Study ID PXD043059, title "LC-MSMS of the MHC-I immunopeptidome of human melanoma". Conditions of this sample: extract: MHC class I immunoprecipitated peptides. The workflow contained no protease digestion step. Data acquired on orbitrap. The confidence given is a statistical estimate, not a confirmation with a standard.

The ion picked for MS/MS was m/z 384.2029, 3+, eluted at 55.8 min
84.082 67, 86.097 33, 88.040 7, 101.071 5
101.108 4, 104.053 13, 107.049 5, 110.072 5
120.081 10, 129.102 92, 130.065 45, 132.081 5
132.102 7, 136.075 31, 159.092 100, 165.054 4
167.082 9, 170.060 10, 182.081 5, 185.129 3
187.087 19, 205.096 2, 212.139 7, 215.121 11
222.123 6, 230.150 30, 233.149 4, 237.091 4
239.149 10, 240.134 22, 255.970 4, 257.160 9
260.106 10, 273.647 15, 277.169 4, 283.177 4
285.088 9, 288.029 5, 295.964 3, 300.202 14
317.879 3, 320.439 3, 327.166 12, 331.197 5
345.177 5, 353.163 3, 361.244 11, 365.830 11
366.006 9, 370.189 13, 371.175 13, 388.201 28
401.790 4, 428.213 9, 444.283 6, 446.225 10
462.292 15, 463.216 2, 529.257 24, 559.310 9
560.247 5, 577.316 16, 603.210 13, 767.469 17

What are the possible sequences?
KQMWDTKTL (0.99)

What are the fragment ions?
ion	m/z
imm K-NH3	84.08
imm L/I	86.10
imm D	88.04
imm Q	101.07
a1	101.11
imm M	104.05
b2-H2O++	120.08
y1	132.10
imm W	159.09
y2	233.15
b2-H2O	239.15
b2-NH3	240.13
b2	257.16
int. DTK-H2O	327.17
int. TKT	331.20
int. DTK	345.18
y3	361.24
b3-H2O	370.19
b3-NH3	371.18
b3	388.20
y4-H2O	444.28
int. DTKT	446.23
y4	462.29
y5-H2O	559.31
y5	577.32